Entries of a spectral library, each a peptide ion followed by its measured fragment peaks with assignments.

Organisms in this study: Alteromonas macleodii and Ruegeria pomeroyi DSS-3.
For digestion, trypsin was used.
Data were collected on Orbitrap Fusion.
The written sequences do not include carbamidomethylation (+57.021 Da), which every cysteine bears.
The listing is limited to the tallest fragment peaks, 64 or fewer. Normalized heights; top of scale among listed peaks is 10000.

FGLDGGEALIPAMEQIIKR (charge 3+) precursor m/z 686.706
> 157.13; 205 <internal AL-CO>
> 169.10; 727 <internal PA>
> 171.11; 285 <internal GL>
> 175.12; 790 <y1>
> 177.10; 571 <a2>
> 185.13; 314 <internal AL>
> 187.07; 240 <internal GE>
> 201.09; 362 <internal EA>
> 201.12; 213 <internal LD-CO>
> 205.10; 1725 <b2>
> 229.12; 298 <internal LD>
> 230.08; 207 <internal DGG>
> 244.09; 342 <internal GGE>
> 258.11; 665 <internal EQ>
> 273.16; 213
> 286.14; 345 <internal GLD>
> 303.21; 315 <y2>
> 314.17; 252 <internal EAL>
> 315.13; 741 <internal GGEA>
> 318.18; 352 <b3>
> 341.11; 182
> 359.12; 352 <internal DGGE>
> 371.19; 339 <internal EQI>
> 383.19; 277
> 400.22; 399
> 410.20; 207
> 412.14; 300
> 416.30; 367 <y3>
> 427.18; 251
> 428.21; 928
> 429.18; 170 <internal PAME>
> 430.16; 792
> 433.21; 555 <b4>
> 459.27; 226 <y7²⁺>
> 494.78; 216 <y8²⁺>
> 498.22; 428
> 513.30; 179
> 515.25; 271
> 525.23; 395
> 529.38; 351 <y4>
> 541.30; 271
> 543.24; 1008
> 543.31; 3093 <y9²⁺>
> 557.24; 276 <internal PAMEQ>
> 599.85; 435 <y10²⁺>
> 600.26; 230
> 656.32; 264
> 657.44; 745 <y5>
> 670.32; 322 <internal PAMEQI>
> 676.29; 180 <b7>
> 713.35; 254
> 729.31; 313 <b8-H2O>
> 747.33; 582 <b8>
> 783.40; 179
> 786.48; 734 <y6>
> 842.40; 284 <b9-H2O>
> 860.41; 440 <b9>
> 871.47; 172
> 917.52; 916 <y7>
> 988.56; 849 <y8>
> 1068.59; 343 <y9-NH3>
> 1085.61; 10000 <y9>
> 1198.70; 992 <y10>
> 1311.78; 326 <y11>
Estimated probability: 99%

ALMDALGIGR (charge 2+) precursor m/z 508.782
> 157.13; 9937 <a2>
> 158.09; 787 <y1-NH3>
> 159.08; 1230 <internal DA-CO>
> 169.10; 1210
> 169.13; 1366
> 171.11; 526 <internal LG>
> 175.12; 2971 <y1>
> 183.15; 363
> 185.09; 739
> 185.13; 5093 <b2>
> 187.07; 407 <internal DA>
> 189.09; 684
> 197.13; 364
> 201.07; 433
> 201.12; 451
> 211.14; 464
> 213.09; 1087
> 215.11; 912 <y2-NH3>
> 217.08; 375
> 217.14; 789
> 219.08; 526 <internal MD-CO>
> 232.14; 1567 <y2>
> 242.15; 504 <internal ALG>
> 247.07; 2047 <internal MD>
> 251.10; 445
> 258.11; 649
> 258.14; 583
> 268.17; 795
> 271.15; 549
> 284.12; 732
> 300.16; 528 <internal DAL>
> 318.11; 2273 <internal MDA>
> 345.22; 771 <y3>
> 357.18; 751 <internal DALG>
> 360.16; 524 <internal LMD>
> 371.19; 706
> 385.22; 482 <y4-NH3>
> 389.15; 410
> 402.25; 6812 <y4>
> 416.26; 1208
> 431.20; 497 <b4>
> 498.34; 1375
> 515.33; 4448 <y5>
> 517.80; 581
> 518.31; 729
> 529.35; 386
> 586.37; 8174 <y6>
> 635.40; 804
> 657.41; 569
> 686.30; 514
> 699.42; 414
> 701.39; 9702 <y7>
> 757.35; 599
> 766.44; 606
> 767.44; 1035
> 814.44; 518
> 832.43; 10000 <y8>
> 866.51; 518
> 867.51; 555
> 927.45; 425
> 929.48; 367
> 938.55; 450
> 1034.60; 453
> 1035.60; 468
Estimated probability: 99%

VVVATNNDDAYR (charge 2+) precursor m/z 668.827
> 158.09; 432 <y1-NH3>
> 171.11; 1073 <internal VA>
> 171.15; 8721 <a2>
> 173.09; 332 <internal AT>
> 175.12; 2539 <y1>
> 199.14; 10000 <b2>
> 216.10; 345 <internal TN>
> 253.19; 535
> 254.15; 401 <internal VAT-H2O>
> 270.18; 591 <internal VVA>
> 272.16; 393 <internal VAT>
> 298.21; 2249 <b3>
> 303.18; 1149
> 321.16; 287 <y2-NH3>
> 338.18; 720 <y2>
> 353.22; 284
> 369.25; 344 <b4>
> 400.19; 648
> 409.22; 3113 <y3>
> 417.22; 492
> 480.19; 246
> 480.69; 397
> 481.18; 734
> 484.71; 288 <y8²⁺>
> 511.22; 656 <y9-H2O²⁺>
> 522.69; 298
> 524.25; 2239 <y4>
> 560.75; 619 <y10-H2O²⁺>
> 564.29; 723
> 572.22; 412
> 572.71; 492
> 585.21; 349
> 593.71; 298
> 594.21; 833
> 594.71; 1320
> 597.70; 314
> 601.22; 1024
> 601.72; 1270
> 606.21; 408
> 606.71; 807
> 614.72; 288
> 615.22; 608
> 615.72; 927
> 621.31; 416
> 623.23; 818
> 623.73; 1312
> 637.23; 246
> 637.73; 413
> 639.27; 916 <y5>
> 665.34; 294
> 692.35; 234
> 736.27; 263
> 753.31; 1862 <y6>
> 850.33; 580 <y7-NH3>
> 867.36; 2876 <y7>
> 950.40; 250 <y8-H2O>
> 951.38; 578 <y8-NH3>
> 968.40; 5244 <y8>
> 1021.43; 967 <y9-H2O>
> 1039.44; 7300 <y9>
> 1120.50; 547 <y10-H2O>
> 1121.49; 803 <y10-NH3>
> 1138.51; 5811 <y10>
> 1237.58; 262 <y11>
Estimated probability: 99%

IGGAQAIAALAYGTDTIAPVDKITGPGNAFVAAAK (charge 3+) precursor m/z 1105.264
> 185.13; 1267 <internal AI>
> 186.09; 2411 <internal NA>
> 197.13; 1278 <internal PV>
> 200.10; 3027 <internal AQ>
> 218.15; 1310 <y2>
> 228.13; 2250 <b3>
> 256.17; 3010 <internal AIA>
> 257.12; 3850 <internal GAQ>
> 289.19; 2754 <y3>
> 299.17; 2395 <b4>
> 313.19; 1409 <internal QAI>
> 314.14; 3816 <internal GGAQ>
> 327.20; 2515 <internal AIAA>
> 360.22; 3267 <y4>
> 368.16; 2891
> 370.21; 1276
> 382.21; 2369
> 385.18; 4104
> 410.20; 4380 <b5-NH3>
> 427.23; 4128 <b5>
> 437.17; 1215 <internal YGTD>
> 453.25; 4375
> 470.27; 2954 <a6>
> 481.24; 4075 <b6-NH3>
> 498.27; 9326 <b6>
> 566.33; 2529
> 569.30; 3237
> 606.36; 1113 <y6>
> 611.35; 2639 <b7>
> 629.31; 2413
> 640.34; 2820
> 682.39; 2333 <b8>
> 753.42; 3494 <b9>
> 793.37; 1199
> 863.99; 1281 <y18²⁺>
> 872.47; 3250
> 945.52; 4285 <y10>
> 1002.54; 4150 <y11>
> 1103.58; 5972 <y12>
> 1107.58; 2517 <y23²⁺>
> 1108.09; 5952 <y23²⁺ 13C>
> 1189.12; 2827 <y24²⁺>
> 1198.63; 1136
> 1216.66; 2461 <y13>
> 1224.64; 3342 <y25²⁺>
> 1225.15; 5796 <b26-NH3²⁺>
> 1225.63; 4473
> 1281.18; 2656 <y26²⁺>
> 1281.69; 4849 <y26²⁺ 13C>
> 1282.17; 4441
> 1316.70; 2433 <y27²⁺>
> 1317.19; 5654 <y27²⁺ 13C>
> 1344.75; 2615 <y14>
> 1352.21; 3777 <y28²⁺>
> 1352.73; 10000
> 1409.25; 2688
> 1509.35; 1210
> 1509.79; 1260
> 1655.92; 7520 <y17>
> 1656.90; 8867
> 1658.86; 2124 <b18>
> 1726.97; 4956 <y18>
> 1727.95; 6436
> 1728.93; 1150
Estimated probability: 99%